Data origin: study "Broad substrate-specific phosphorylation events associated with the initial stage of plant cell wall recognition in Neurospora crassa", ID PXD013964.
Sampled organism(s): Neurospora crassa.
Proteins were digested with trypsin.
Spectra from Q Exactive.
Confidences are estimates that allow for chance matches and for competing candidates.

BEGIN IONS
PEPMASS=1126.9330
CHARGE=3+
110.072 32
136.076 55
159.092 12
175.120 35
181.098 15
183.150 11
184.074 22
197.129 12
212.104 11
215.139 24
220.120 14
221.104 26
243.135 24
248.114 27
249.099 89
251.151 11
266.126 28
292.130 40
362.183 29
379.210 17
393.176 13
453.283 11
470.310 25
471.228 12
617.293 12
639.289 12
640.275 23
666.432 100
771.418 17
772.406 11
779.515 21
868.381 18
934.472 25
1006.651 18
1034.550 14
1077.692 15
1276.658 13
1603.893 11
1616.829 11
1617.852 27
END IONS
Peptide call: QHLYDLDIVQLHGDEPLEWANLIPVPVVR, very likely
Theoretical neutral mass: 3377.7772 Da; Mass error: -0.0 ppm; Source protein: Multifunctional tryptophan biosynthesis protein (trp-1, P00908); Residues: 631-659; Precursor neutral mass: 3377.777 Da; Order not fixed by the main ion series: Q1-H2, Y4-W19, N21-L22, P24-V25, P26-V28
Annotation:
imm H 110.072
imm Y 136.076
imm W 159.092
y1 175.120
int. PV 197.129
int. LE-CO 215.139
int. LE 243.135
b2-H2O 248.114
b2-NH3 249.099
int. HL 251.151
b2 266.126
b3-NH3 362.183
b3 379.210
y4-NH3 453.283
y4 470.310
b5-H2O 639.289
b5-NH3 640.275
y6 666.432
y7 779.515
b7-NH3 868.381
y9 1006.651
y10 1077.692